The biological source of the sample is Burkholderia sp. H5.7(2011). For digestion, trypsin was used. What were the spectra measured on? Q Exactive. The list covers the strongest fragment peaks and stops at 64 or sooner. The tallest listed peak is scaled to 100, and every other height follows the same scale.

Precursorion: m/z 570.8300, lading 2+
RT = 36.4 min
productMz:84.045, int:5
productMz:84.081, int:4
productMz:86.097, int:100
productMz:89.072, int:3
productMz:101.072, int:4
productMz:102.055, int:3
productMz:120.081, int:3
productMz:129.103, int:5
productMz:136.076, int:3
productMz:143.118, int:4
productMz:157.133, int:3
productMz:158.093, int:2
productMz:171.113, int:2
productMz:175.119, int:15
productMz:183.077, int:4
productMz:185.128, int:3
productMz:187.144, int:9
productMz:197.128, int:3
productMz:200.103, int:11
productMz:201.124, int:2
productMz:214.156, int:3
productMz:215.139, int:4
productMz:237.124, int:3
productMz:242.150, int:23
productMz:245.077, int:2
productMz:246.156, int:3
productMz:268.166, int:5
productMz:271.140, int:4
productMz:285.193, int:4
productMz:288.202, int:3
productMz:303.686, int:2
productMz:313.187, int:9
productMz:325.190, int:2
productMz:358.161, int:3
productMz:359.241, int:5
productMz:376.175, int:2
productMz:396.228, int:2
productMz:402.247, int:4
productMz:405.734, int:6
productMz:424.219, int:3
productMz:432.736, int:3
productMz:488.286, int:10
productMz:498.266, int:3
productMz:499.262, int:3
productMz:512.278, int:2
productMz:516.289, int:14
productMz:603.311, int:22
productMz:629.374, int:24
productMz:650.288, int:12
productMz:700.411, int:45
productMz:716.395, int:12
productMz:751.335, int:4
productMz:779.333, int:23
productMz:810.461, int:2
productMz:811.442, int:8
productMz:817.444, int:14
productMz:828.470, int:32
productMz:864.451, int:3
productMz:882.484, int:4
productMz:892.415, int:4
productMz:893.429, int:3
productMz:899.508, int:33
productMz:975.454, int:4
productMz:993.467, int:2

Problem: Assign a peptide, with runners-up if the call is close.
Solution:
1. AGIAQAINNLR: 0.99

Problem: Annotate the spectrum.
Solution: {"y1": 175.119, "y2": 288.202, "y3": 402.247, "y4": 516.289, "y5": 629.374, "y6": 700.411, "y7": 828.470, "y8": 899.508, "b3": 242.150, "b4": 313.187, "b6": 512.278, "y1-NH3": 158.093, "y4-NH3": 499.262, "y7-NH3": 811.442, "y8-NH3": 882.484, "b5-NH3": 424.219, "a2": 101.072, "a3": 214.156, "a4": 285.193, "internal-GI-CO": 143.118, "internal-IA-CO": 157.133, "internal-GI": 171.113, "internal-IA": 185.128, "internal-AQ": 200.103, "internal-AQA": 271.140, "immonium Q-NH3": 84.045, "immonium L/I": 86.097}

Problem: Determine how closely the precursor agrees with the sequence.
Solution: Error +3.8 ppm vs. calculated m/z 570.8278.

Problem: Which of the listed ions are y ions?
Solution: y1, y2, y3, y4, y5, y6, y7 and y8.